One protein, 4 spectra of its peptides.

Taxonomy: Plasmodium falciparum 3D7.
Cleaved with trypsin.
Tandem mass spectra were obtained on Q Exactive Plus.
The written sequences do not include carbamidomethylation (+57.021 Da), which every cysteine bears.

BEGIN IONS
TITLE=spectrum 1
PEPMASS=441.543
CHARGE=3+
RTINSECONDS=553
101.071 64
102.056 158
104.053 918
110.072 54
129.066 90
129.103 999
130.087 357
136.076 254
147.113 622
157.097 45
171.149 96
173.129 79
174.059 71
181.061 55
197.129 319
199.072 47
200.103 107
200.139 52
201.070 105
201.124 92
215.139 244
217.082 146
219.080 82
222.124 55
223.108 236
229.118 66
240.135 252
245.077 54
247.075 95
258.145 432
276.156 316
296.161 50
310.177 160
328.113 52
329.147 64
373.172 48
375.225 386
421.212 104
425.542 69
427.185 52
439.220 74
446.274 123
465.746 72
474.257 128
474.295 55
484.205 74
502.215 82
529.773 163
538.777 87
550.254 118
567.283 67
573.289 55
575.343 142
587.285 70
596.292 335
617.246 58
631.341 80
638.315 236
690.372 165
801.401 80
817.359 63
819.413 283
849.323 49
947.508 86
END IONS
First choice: MDEKEDTVVEK
Confidence: secure
Runners-up: none
Ions assigned: 102.06 = Imm-E; 104.05 = Imm-M; 129.10 = y1-H2O; 130.09 = y1-NH3; 147.11 = y1; 173.13 = internal-TV-CO; 199.07 = internal-DT-H2O; 201.12 = internal-TV; 217.08 = internal-DT; 219.08 = a2; 229.12 = internal-VE; 245.08 = internal-DE; 247.08 = b2; 258.15 = y2-H2O; 276.16 = y2; 373.17 = internal-DEK; 375.23 = y3; 465.75 = y8-NH3^2; 474.26 = y8^2; 474.30 = y4; 502.22 = internal-DEKE; 529.77 = y9-H2O^2; 538.78 = y9^2; 575.34 = y5; 587.29 = y10-H2O^2; 596.29 = y10^2; 690.37 = y6; 801.40 = y7-H2O; 819.41 = y7; 849.32 = b7; 947.51 = y8

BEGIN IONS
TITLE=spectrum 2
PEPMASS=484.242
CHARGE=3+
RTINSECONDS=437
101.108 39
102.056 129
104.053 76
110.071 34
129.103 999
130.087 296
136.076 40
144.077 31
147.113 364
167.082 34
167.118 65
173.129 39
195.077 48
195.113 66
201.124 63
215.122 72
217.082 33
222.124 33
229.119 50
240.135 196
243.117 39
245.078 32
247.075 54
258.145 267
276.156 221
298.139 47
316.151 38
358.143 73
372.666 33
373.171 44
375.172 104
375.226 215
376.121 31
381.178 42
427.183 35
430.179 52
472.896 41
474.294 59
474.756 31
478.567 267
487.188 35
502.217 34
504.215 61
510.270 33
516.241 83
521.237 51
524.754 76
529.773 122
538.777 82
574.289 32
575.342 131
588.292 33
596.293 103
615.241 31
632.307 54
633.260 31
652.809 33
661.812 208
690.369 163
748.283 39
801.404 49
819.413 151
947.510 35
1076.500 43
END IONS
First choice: KMDEKEDTVVEK
Confidence: secure
Runners-up: none
Ions assigned: 101.11 = a1; 102.06 = Imm-E; 104.05 = Imm-M; 129.10 = y1-H2O; 130.09 = y1-NH3; 147.11 = y1; 173.13 = internal-TV-CO; 201.12 = internal-TV; 217.08 = internal-DT; 229.12 = internal-VE; 243.12 = b2-NH3; 245.08 = internal-DE; 247.08 = internal-MD; 258.15 = y2-H2O; 276.16 = y2; 298.14 = internal-DTV-H2O; 316.15 = internal-DTV; 358.14 = b3-NH3; 372.67 = b6-NH3^2; 373.17 = internal-DEK; 375.17 = b3; 375.23 = y3; 376.12 = internal-MDE; 381.18 = b6^2; 430.18 = b7-NH3^2; 474.29 = y4; 478.57 = prec-NH3^3; 487.19 = b4-NH3; 502.22 = internal-DEKE; 504.22 = b4; 529.77 = y9-H2O^2; 538.78 = y9^2; 575.34 = y5; 588.29 = b10^2; 596.29 = y10^2; 632.31 = b5; 652.81 = b11^2; 661.81 = y11^2; 690.37 = y6; 801.40 = y7-H2O; 819.41 = y7; 947.51 = y8; 1076.50 = b9

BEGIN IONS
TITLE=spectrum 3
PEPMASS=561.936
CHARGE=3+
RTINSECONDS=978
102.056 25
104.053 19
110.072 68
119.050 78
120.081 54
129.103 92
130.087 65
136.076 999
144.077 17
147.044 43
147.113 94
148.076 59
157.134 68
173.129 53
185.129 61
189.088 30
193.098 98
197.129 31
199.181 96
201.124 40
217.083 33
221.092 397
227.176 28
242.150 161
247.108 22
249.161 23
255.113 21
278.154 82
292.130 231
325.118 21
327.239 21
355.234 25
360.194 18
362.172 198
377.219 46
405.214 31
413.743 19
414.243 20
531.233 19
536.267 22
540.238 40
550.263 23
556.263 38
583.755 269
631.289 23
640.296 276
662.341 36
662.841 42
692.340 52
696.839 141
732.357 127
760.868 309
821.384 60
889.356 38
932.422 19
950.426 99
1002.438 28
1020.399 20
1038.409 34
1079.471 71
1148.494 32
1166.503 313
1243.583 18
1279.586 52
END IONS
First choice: YGALISEEEEREMK
Confidence: secure
Runners-up: none
Ions assigned: 102.06 = Imm-E; 104.05 = Imm-M; 129.10 = y1-H2O; 130.09 = y1-NH3; 136.08 = Imm-Y; 147.11 = y1; 157.13 = internal-AL-CO; 173.13 = internal-IS-CO; 185.13 = internal-AL; 189.09 = internal-SE-CO; 193.10 = a2; 199.18 = internal-LI-CO; 201.12 = internal-IS; 217.08 = internal-SE; 221.09 = b2; 227.18 = internal-LI; 242.15 = internal-GAL; 278.15 = y2; 292.13 = b3; 355.23 = internal-GALI; 377.22 = a4; 405.21 = b4; 531.23 = y8-H2O^2; 540.24 = y8^2; 556.26 = prec-NH3^3; 583.76 = y9^2; 631.29 = y10-H2O^2; 640.30 = y10^2; 692.34 = y5; 696.84 = y11^2; 732.36 = y12^2; 760.87 = y13^2; 821.38 = y6; 932.42 = y7-H2O; 950.43 = y7; 1079.47 = y8; 1148.49 = y9-H2O; 1166.50 = y9; 1279.59 = y10

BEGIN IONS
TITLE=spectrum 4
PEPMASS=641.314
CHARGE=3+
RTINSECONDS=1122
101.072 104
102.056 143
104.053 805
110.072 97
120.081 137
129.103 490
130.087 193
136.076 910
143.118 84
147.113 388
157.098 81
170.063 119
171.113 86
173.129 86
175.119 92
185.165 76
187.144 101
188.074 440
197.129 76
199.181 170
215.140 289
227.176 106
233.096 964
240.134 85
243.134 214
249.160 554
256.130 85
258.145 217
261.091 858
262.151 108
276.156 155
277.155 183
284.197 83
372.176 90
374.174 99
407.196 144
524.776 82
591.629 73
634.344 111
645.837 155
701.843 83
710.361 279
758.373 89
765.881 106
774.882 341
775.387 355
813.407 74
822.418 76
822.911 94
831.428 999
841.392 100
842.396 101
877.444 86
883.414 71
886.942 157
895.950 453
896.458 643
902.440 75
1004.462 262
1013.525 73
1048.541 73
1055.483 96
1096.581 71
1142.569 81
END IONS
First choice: MELEELEKRDELMEK
Confidence: secure
Runners-up: none
Ions assigned: 102.06 = Imm-E; 104.05 = Imm-M; 129.10 = y1-H2O; 130.09 = y1-NH3; 147.11 = y1; 215.14 = internal-EL-CO; 233.10 = a2; 243.13 = internal-EL; 258.15 = y2-H2O; 261.09 = b2; 276.16 = y2; 372.18 = internal-ELE; 374.17 = b3; 407.20 = y3; 524.78 = y8^2; 645.84 = y10^2; 710.36 = y11^2; 758.37 = b12^2; 765.88 = y12-H2O^2; 774.88 = y12^2; 775.39 = y12^2 isotope; 822.42 = y13-H2O^2; 822.91 = y13-NH3^2; 831.43 = y13^2; 886.94 = y14-H2O^2; 895.95 = y14^2; 896.46 = y14^2 isotope; 902.44 = y7-H2O; 1048.54 = y8

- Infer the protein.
  Exported protein family 1 (PF3D7_0114000, B9ZSJ2).

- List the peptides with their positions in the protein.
  YGALISEEEEREMK (130-143), MELEELEKRDELMEK (148-162), KMDEKEDTVVEK (276-287), MDEKEDTVVEK (277-287).

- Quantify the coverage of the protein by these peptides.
  The sequence coverage is 41 of 1463 residues, equal to 3%.